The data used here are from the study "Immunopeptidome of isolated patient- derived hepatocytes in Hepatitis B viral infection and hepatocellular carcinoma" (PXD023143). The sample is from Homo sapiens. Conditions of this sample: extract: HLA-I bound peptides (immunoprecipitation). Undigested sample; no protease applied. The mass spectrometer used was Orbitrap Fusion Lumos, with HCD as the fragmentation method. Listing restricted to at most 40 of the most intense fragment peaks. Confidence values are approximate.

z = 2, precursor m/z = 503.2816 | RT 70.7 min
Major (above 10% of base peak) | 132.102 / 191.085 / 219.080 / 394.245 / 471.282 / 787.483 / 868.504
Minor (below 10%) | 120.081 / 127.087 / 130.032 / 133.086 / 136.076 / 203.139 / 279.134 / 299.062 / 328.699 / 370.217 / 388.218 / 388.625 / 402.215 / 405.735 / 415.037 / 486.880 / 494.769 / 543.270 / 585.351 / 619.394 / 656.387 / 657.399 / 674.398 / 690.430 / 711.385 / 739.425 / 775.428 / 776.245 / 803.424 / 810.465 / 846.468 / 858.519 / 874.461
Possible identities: {"M[Oxidation]APARLFAL": "99%"}
Mods: oxidation on M1
Molecular formula: C46H76N12O11S
Monoisotopic mass: 1004.5477 Da
Precursor error: +0.9 ppm
From protein: Syndecan-4 (SDC4, P31431)
Residues: 1-9
Measured neutral mass: 1004.549 Da
Peak identities:
120.08  immonium F
132.10  y1+
191.09  a2+
203.14  y2+
219.08  b2+
394.25  y7++
402.22  b7++
471.28  parent-CH4SO++
494.77  parent-NH3++
543.27  b5+
585.35  int PARLF
619.39  y5+
656.39  int PARLFA
690.43  y6+
739.43  b7-CH4SO+
775.43  a7+
787.48  y7+
803.42  b7+
810.47  b8-CH4SO+
846.47  a8+
858.52  y8+
874.46  b8+